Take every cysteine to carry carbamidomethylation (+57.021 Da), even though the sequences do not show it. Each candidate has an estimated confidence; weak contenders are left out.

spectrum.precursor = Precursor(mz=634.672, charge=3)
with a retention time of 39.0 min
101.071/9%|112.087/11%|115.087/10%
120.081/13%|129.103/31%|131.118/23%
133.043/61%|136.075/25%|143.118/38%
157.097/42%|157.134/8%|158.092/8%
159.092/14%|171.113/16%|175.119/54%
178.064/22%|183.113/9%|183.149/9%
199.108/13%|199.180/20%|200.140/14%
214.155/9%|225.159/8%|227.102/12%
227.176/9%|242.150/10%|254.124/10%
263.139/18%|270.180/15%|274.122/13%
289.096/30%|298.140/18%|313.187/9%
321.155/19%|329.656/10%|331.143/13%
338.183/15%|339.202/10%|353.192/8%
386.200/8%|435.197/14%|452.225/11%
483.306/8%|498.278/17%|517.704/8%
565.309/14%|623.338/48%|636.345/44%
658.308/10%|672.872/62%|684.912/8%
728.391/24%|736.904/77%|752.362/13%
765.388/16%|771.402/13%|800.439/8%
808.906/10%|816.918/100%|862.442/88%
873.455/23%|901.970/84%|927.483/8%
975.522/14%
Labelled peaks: 175.119 (y1) | 338.183 (y2) | 452.225 (y3) | 565.309 (y4) | 636.345 (y5) | 765.388 (y6) | 862.442 (y7) | 975.522 (y8) | 623.338 (y10²⁺) | 672.872 (y11²⁺) | 736.904 (y12²⁺) | 816.918 (y13²⁺) | 873.455 (y14²⁺) | 901.970 (y15²⁺) | 157.097 (b2) | 270.180 (b3) | 927.483 (b8) | 158.092 (y1-NH3) | 321.155 (y2-NH3) | 435.197 (y3-NH3) | 728.391 (y12-NH3²⁺) | 129.103 (a2) | 143.118 (int(GL-CO)) | 171.113 (int(GL)) | 199.108 (int(PE-CO)) | 227.102 (int(PE)) | 274.122 (int(LC)) | 289.096 (int(CQ)) | 298.140 (int(PEA)) | 331.143 (int(GLC)) | 483.306 (int(VNRL)) | 498.278 (int(QVNR)) | 101.071 (imm Q) | 112.087 (imm R-NH3) | 133.043 (imm C(cam)) | 136.075 (imm Y)
Putative IDs: {"VGLCQVNRLPEALNYR": "confident"}
Backbone bonds with an ion: 14 of 15; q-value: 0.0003

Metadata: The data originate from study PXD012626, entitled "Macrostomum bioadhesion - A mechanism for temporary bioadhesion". The analysed material came from Macrostomum lignano. Sample conditions: strain: DV1. The protease here was trypsin. MS instrument: Q Exactive | fragmentation: HCD.